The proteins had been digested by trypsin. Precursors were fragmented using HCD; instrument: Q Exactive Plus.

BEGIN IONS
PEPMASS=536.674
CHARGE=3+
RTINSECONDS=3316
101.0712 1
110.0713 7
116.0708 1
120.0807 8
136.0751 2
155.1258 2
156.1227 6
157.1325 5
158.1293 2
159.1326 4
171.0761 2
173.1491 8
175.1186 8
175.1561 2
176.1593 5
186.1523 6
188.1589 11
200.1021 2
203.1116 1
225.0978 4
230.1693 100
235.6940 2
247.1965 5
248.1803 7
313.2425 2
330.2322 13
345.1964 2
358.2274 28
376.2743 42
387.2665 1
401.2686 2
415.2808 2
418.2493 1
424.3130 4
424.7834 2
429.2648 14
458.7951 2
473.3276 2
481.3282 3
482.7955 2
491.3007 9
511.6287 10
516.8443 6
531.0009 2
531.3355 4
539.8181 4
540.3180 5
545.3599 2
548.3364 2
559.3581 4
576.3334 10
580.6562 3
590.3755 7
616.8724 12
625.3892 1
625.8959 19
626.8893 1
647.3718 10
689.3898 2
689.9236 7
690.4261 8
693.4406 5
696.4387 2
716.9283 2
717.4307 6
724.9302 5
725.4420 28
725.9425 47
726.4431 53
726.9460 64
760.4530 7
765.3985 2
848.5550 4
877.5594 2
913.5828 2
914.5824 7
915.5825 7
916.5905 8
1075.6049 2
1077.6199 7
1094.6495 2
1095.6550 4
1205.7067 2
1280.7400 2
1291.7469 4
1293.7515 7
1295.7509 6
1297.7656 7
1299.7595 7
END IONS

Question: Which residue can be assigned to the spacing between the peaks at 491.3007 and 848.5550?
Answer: The observed gap, 357.2543, agrees with the residue mass of lysine (K) with a TMT 6/10/11-plex tag, 357.2579.

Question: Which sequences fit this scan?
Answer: {"[TMT6plex]-QAFALK[TMT6plex]DK[TMT6plex]": "confident"}

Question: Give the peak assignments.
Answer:
  230.17 intact tag
  376.27 y1
  358.23 b1
  625.90 y7²⁺
  429.26 b2
  330.23 a1
  616.87 b7²⁺
  647.37 b4
  576.33 b3
  491.30 y2
  120.08 Imm-F
  590.38 y6²⁺
  760.45 b5
  516.84 y5²⁺
  559.36 b6²⁺
  531.34 precursor-NH3³⁺ 13C
  848.56 y3
  481.33 y4²⁺
  548.34 a3
  531.00 precursor-NH3³⁺
  401.27 a2
  424.78 y3²⁺
  101.07 Imm-Q

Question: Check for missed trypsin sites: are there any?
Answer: Missed cleavages: 1; C-terminal to K6.

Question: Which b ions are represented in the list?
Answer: b1, b2, b3, b4, b5, b6 and b7.

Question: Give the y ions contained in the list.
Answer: y1, y2, y3, y4, y5, y6 and y7.